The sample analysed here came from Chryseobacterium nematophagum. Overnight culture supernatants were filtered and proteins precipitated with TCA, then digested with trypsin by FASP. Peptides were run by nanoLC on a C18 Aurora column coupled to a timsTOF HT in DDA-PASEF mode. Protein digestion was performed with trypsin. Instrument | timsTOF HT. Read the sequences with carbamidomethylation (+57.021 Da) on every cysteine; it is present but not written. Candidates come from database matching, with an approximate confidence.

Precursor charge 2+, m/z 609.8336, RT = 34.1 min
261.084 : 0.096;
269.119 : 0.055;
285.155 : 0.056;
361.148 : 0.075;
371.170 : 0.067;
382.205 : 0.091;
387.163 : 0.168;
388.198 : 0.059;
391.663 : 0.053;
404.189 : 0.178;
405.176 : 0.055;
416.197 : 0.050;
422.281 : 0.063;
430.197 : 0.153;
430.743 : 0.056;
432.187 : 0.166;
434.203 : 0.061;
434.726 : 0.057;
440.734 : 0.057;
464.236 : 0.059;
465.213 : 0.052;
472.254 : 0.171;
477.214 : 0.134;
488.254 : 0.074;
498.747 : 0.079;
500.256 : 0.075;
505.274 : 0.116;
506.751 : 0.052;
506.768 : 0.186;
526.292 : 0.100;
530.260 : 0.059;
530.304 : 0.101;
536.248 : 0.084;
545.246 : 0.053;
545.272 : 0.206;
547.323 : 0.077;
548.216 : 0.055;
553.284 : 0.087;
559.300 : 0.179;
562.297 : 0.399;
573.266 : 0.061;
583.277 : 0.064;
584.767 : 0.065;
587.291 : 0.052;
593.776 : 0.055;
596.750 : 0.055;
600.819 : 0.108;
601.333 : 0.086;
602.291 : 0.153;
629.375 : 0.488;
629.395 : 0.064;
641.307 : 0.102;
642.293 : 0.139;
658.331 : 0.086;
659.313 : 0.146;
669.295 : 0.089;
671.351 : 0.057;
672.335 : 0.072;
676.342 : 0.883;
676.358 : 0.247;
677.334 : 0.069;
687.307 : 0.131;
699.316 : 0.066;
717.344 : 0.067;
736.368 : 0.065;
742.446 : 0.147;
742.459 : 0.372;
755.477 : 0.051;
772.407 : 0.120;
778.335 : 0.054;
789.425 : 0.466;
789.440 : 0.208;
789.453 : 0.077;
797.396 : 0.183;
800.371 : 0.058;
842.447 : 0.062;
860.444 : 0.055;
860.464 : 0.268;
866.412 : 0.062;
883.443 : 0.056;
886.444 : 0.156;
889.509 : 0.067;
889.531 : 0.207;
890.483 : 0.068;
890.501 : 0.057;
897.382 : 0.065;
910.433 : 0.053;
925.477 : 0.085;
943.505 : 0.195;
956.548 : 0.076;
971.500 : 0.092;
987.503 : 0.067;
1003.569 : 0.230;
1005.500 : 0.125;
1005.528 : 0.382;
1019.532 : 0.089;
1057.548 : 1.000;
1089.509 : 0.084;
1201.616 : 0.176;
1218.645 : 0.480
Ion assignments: y4 = 530.30; y5 = 629.38; y6 = 742.46; y7 = 889.53; y8 = 1003.57; b4 = 477.21; b5-NH3 = 573.27; b6-H2O = 671.35; b6-NH3 = 672.34; precursor-H2O^2+ = 600.82
Peptide call: NTNFIVQVQR
Conf.: 90%
Competing matches: none
PTMs: none | Chemical formula: C53H87N17O16 | Theoretical neutral mass: 1217.6517 Da | Precursor mass error: +0.8 ppm | Matched intensity: 14% | Precursor neutral mass: 1217.653 Da